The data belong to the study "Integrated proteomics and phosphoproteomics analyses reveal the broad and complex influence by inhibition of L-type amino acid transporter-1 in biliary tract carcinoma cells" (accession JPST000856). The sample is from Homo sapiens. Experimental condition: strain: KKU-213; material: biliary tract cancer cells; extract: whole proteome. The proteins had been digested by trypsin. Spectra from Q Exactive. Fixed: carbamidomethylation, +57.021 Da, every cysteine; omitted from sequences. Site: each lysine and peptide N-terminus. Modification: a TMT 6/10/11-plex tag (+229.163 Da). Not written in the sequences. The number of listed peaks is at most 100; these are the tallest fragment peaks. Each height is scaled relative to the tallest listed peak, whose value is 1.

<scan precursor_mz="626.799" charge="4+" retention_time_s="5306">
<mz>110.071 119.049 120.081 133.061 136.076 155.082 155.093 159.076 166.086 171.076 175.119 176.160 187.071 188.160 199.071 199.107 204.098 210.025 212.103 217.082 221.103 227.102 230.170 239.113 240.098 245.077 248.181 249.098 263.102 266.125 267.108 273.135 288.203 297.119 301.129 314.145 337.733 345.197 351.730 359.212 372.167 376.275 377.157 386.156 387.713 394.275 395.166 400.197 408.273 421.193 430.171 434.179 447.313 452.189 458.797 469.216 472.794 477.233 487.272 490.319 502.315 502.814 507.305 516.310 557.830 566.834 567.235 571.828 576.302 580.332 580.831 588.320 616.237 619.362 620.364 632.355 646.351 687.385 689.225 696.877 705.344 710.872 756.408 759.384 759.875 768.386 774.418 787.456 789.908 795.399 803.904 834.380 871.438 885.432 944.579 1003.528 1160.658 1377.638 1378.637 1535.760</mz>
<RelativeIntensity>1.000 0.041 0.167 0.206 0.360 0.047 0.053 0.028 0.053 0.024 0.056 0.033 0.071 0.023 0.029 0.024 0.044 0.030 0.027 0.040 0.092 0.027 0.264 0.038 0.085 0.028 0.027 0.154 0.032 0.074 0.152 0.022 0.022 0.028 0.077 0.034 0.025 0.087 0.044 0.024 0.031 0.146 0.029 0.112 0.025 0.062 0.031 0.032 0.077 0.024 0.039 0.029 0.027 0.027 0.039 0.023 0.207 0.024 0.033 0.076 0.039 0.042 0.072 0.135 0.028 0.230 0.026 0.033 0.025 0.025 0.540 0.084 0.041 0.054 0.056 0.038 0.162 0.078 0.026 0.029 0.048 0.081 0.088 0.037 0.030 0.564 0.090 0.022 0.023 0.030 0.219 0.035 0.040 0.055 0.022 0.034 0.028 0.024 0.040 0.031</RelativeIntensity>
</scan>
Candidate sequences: {"DKLESEMEDAYHEHQAN": "secure, 99%"}
Modifications: only the fixed ones | Calculated monoisotopic mass: 2503.1691 Da | Cleavages seen: 14 of 16 | Protein match: Splicing factor, proline- and glutamine-rich (SFPQ, P23246) | Specificity: one end was not made by the enzyme | Residues whose order the peaks leave open: H12-E13, H14-Q15
Peak assignments:
133.061,y1
204.098,y2
469.216,y4
345.197,b1
351.730,b2(2+)
408.273,b3(2+)
944.579,b4
472.794,b4(2+)
516.310,b5(2+)
1160.658,b6
580.831,b6(2+)
646.351,b7(2+)
710.872,b8(2+)
1535.760,b9
768.386,b9(2+)
803.904,b10(2+)
885.432,b11(2+)
187.071,y2-NH3
314.145,y3-H2O
452.189,y4-NH3
507.305,b5-H2O(2+)
571.828,b6-H2O(2+)
759.384,b9-H2O(2+)
759.875,b9-NH3(2+)
199.071,int(ES-H2O)
217.082,int(ES)
239.113,int(HE-CO)
245.077,int(ED)
249.098,int(HE-H2O)
266.125,int(HQ)
267.108,int(HE)
273.135,int(YH-CO)
301.129,int(YH)
372.167,int(AYH)
377.157,int(EHQ-H2O)
395.166,int(EHQ)
430.171,int(YHE)
110.071,imm. H
136.076,imm. Y
230.170,cleaved tag